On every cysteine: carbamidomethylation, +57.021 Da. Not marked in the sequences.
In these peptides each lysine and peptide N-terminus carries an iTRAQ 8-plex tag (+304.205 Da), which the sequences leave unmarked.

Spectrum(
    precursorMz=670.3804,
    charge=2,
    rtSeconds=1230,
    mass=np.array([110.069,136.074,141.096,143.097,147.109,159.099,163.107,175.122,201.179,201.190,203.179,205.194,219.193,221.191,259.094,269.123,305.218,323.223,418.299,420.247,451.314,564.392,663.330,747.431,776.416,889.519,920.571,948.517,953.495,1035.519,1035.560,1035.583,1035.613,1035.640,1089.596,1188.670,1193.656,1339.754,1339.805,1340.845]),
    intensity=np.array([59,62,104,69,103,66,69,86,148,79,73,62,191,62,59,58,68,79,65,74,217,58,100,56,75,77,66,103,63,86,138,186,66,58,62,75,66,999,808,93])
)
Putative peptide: STEISMVIR
Estimated probability: 0.90
Elemental formula: C50[13C]7H102N15[15N]O18S; Error: -1.6 ppm; Matched intensity: 25%; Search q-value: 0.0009; Precursor neutral mass: 1338.746 Da; Order taken from the database: T2-M6, V7-I8
Explained peaks:
- 1339.754: prec+
- 948.517: y8+
- 175.122: y1+
- 953.495: b6+

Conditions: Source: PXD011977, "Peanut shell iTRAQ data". Source organism: Arachis hypogaea. Sample details: run type: fraction series; material: shell; extract: high-pH reversed-phase peptide fraction; itraq channels: mixed treatment conditions. The enzyme used for digestion was trypsin. The peptides were measured on TripleTOF 5600.